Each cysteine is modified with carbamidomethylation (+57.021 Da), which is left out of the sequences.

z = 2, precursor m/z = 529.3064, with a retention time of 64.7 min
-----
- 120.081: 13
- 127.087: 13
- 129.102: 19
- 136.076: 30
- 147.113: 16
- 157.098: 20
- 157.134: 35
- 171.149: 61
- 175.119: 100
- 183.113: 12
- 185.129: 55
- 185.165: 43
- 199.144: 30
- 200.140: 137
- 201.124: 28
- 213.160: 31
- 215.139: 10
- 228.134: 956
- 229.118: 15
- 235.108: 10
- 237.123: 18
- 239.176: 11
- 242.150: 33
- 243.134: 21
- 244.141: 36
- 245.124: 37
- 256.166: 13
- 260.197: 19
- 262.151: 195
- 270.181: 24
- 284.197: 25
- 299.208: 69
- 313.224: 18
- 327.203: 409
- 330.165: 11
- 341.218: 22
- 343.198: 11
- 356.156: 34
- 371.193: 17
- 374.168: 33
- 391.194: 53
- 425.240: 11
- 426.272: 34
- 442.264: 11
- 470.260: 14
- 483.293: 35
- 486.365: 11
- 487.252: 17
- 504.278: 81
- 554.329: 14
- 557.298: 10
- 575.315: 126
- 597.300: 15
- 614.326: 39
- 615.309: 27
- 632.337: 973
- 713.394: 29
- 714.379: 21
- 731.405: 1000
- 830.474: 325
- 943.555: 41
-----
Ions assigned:
- 129.102: int VG-CO
- 157.098: int VG
- 157.134: int AL-CO
- 171.149: int VV-CO
- 175.119: y1
- 185.129: int AL
- 185.165: int LV-CO
- 199.144: int VV
- 200.140: a2
- 213.160: int LV
- 215.139: int LE-CO
- 228.134: b2
- 242.150: int GAL
- 243.134: int LE
- 244.141: y2-H2O
- 245.124: y2-NH3
- 256.166: int VVG
- 262.151: y2
- 299.208: a3
- 327.203: b3
- 330.165: int LES
- 341.218: int VGAL
- 371.193: int GALE
- 374.168: y3-NH3
- 391.194: y3
- 426.272: b4
- 483.293: b5
- 487.252: y4-NH3
- 504.278: y4
- 554.329: b6
- 575.315: y5
- 614.326: y6-H2O
- 615.309: y6-NH3
- 632.337: y6
- 713.394: y7-H2O
- 714.379: y7-NH3
- 731.405: y7
- 830.474: y8
- 943.555: y9
Peptide: (carb)-ALVVGALESR
How sure: very strong
Other candidates: none
Modified residues: carbamylation on the N-terminus | Chemical formula: C45H80N14O15 | Calculated mass: 1056.5928 Da | Matched intensity: 93% | Backbone bonds with an ion: 9 of 9 | Organism: Homo sapiens | Neutral mass: 1056.598 Da | Order not shown by the fragments: none

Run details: Sample species: Homo sapiens. Experimental condition: clinical group: histologically normal; time: adult; material: CD4+ T cells; extract: basic reversed-phase peptide fractionation; method: basic reversed-phase fractionation, LTQ Orbitrap Elite; fraction: 12. Ions fragmented via HCD.